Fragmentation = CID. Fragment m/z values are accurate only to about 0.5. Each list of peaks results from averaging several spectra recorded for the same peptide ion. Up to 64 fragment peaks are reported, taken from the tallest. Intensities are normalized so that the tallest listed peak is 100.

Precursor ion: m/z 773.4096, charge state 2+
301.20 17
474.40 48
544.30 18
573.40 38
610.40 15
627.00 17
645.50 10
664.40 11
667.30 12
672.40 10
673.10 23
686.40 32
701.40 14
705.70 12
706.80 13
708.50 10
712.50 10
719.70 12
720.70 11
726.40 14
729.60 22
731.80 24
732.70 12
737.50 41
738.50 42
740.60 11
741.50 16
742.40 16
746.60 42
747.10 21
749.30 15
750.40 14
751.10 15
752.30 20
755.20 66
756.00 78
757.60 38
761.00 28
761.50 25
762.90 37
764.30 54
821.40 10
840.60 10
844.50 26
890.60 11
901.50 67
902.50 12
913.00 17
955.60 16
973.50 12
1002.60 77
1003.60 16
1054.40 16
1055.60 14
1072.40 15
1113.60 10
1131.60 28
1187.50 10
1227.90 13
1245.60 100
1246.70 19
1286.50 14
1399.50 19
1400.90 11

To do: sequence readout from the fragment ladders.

The 2+ precursor at m/z 773.4096 corresponds to a neutral mass of 1544.805 Da.

In the y series, reading runs from the C-terminus and begins at water plus a proton (19.018):
y(n) 474.40: +455.38 = a gap that this step does not resolve
y(n) 573.40: +99.00 = V
y(n) 686.40: +113.00 = L/I
y(n) 757.60: +71.20 = A
y(n) 844.50: +86.90 = S
y(n) 901.50: +57.00 = G
y(n) 1002.60: +101.10 = T
y(n) 1131.60: +129.00 = E
y(n) 1245.60: +114.00 = N
Subtracting the last y ion from MH+: 300.21 = a gap that fits H + Y, or N + W (order open)

From a start of one proton (1.007), the b ions read from the N-terminal end:
b(n) 301.20: +300.19 = a gap that fits H + Y, or N + W (order open)
b(n) 544.30: +243.10 = a gap that fits D + K/Q, or E + N, or G + W, or R + S (order open)
b(n) 973.50: +429.20 = a gap that this step does not resolve
b(n) 1072.40: +98.90 = V
b(n) 1187.50: +115.10 = D
b(n) 1286.50: +99.00 = V
How far from the last b ion to MH+ minus water? 241.30 = a gap that fits K/Q + L/I (order open)

So far the sequence reads {300.19}NETGSALVDV{241.30}, with masses in place of the unread parts. Read L as L or I.

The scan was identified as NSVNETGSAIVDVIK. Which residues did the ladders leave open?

The gap of 300.19 is NSV, calculated 300.143.
The gap of 241.30 is IK, calculated 241.179.
The peptide's calculated mass is 1544.805 Da.

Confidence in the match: very high, 99%
Fragment annotation: 301.20 = b3 | 474.40 = y4 | 544.30 = b5 | 573.40 = y5 | 673.10 = y13++ | 686.40 = y6 | 757.60 = y7 | 764.30 = precursor-H2O++ | 844.50 = y8 | 901.50 = y9 | 902.50 = y9 isotope | 973.50 = b10 | 1002.60 = y10 | 1003.60 = y10 isotope | 1054.40 = b11-H2O | 1072.40 = b11 | 1113.60 = y11-H2O | 1131.60 = y11 | 1187.50 = b12 | 1245.60 = y12 | 1246.70 = y12 isotope | 1286.50 = b13